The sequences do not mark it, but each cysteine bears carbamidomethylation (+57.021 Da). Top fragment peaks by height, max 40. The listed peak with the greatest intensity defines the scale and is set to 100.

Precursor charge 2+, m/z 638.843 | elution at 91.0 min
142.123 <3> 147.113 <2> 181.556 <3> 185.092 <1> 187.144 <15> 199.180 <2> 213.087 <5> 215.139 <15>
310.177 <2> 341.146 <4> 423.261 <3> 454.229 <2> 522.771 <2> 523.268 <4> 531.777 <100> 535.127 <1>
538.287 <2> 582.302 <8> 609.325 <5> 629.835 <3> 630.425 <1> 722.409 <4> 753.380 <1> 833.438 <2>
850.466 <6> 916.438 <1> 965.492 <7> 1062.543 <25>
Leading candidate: ITPDQLADLYK (prob. 99%)
Modified residues: none
Molecular formula: C58H93N13O19
Calculated monoisotopic mass: 1275.6711 Da
Intensity explained: 95%
Bond coverage: 10 of 10
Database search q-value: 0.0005
Cleavage: one end was not made by the enzyme
Peaks accounted for: y1 (147.113) | y2 (310.177) | y3 (423.261) | y4 (538.287) | y5 (609.325) | y6 (722.409) | y7 (850.466) | y8 (965.492) | y9 (1062.543) | y9^2 (531.777) | y10^2 (582.302) | b2 (215.139) | y7-17 (833.438) | y9-18^2 (522.771) | y9-17^2 (523.268) | a2 (187.144) | prec-18^2 (629.835) | int(PD-28) (185.092) | int(PD) (213.087) | int(PDQ) (341.146) | int(PDQL) (454.229)

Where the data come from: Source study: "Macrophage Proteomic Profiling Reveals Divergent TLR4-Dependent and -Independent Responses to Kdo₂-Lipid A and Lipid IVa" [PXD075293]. The sample was prepared from Mus musculus. Cleavage enzyme: trypsin. For these measurements the instrument was LTQ Orbitrap Elite and fragmentation was done by HCD.